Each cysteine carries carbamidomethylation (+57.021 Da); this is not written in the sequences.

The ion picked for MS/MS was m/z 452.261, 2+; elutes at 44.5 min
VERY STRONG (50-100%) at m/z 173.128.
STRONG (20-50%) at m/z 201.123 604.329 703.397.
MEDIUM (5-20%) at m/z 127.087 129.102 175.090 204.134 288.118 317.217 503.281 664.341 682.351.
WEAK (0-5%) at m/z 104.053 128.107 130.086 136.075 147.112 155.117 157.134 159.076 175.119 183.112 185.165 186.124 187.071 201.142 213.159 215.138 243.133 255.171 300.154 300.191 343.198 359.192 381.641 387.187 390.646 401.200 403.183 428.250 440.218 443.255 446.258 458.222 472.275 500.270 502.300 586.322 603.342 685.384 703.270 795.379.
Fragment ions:
147.112  y1 +K
204.134  y2 +G
317.217  y3 +L
446.258  y4 +E
503.281  y5 +G
604.329  y6 +T
703.397  y7 +V
201.123  b2 +SL
300.191  b3 +V
129.102  y1-H2O
130.086  y1-NH3
186.124  y2-H2O
428.250  y4-H2O
586.322  y6-H2O
685.384  y7-H2O
343.198  y7-H2O++
183.112  b2-H2O
173.128  a2
443.255  parent-H2O++
159.076  int(TG)
185.165  int(LV-CO)
213.159  int(LV)
215.138  int(EL-CO)
243.133  int(EL)
288.118  int(TGE)
387.187  int(VTGE)
Peptide call: SLVTGELGK
Chance of being right: 99%
Molecular formula: C39H70N10O14
Explained intensity: 82%
Backbone bonds with an ion: 7 of 8
Observed mass: 902.507 Da
Probable second peptide in the scan: DALTALGNK (2+), giving b2 187.071, b3 300.154, b4 401.200, y5 502.300, y6 603.342

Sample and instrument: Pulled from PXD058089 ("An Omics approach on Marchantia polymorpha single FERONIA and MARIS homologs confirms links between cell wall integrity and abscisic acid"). Sample: Marchantia polymorpha. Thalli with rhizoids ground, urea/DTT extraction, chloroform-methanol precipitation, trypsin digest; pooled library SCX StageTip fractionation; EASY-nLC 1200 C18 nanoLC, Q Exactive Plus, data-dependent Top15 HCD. Sample details: run type: fraction series; material: thallus with rhizoids; pooled conditions: Tak-1, Tak-2, Mpfer-1, Mpmri-1; extract: strong cation exchange fractionation; fraction: SCX fraction 5. Digestion enzyme: trypsin. The measurements used Q Exactive Plus as the mass spectrometer and HCD for fragmentation.